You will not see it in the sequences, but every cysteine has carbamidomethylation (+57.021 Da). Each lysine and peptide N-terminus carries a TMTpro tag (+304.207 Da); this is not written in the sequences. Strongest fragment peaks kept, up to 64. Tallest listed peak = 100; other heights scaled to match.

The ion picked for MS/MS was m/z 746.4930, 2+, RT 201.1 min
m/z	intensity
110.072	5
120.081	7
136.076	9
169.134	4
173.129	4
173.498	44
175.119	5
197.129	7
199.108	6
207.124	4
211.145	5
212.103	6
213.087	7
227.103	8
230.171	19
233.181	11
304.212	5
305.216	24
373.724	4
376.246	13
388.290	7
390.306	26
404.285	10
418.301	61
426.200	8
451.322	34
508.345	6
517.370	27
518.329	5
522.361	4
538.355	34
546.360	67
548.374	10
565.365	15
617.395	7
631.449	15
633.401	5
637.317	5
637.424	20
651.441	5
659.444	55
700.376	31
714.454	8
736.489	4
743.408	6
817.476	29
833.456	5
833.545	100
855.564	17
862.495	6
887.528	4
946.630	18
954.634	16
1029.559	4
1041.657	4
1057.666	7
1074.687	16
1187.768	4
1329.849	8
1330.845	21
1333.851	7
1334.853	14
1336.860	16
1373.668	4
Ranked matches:
  IQLPVVSK, probability 0.99
Formula: C57[13C]14H124N12[15N]4O17
Precursor mass error: +2.2 ppm
Matched intensity: 54%
Protein: Proliferation marker protein Ki-67 (Mki67, E9PVX6)
Organism: Mus musculus
Residues whose order the peaks leave open: none
Identified fragments: y1 451.322, y2 538.355, y3 637.424, y4 736.489, y5 833.545, y6 946.630, y7 1074.687, b1 418.301, b2 546.360, b3 659.444, b5 855.564, b6 954.634, y7-NH3 1057.666, a1 390.306, a3 631.449, int(PV-CO) 169.134, int(PV) 197.129, int(LP) 211.145, whole tag 305.216

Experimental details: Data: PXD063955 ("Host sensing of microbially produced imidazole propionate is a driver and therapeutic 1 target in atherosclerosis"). Sample source (organism): Mus musculus. Cleavage enzyme: trypsin. Instrument: Orbitrap Fusion, HCD.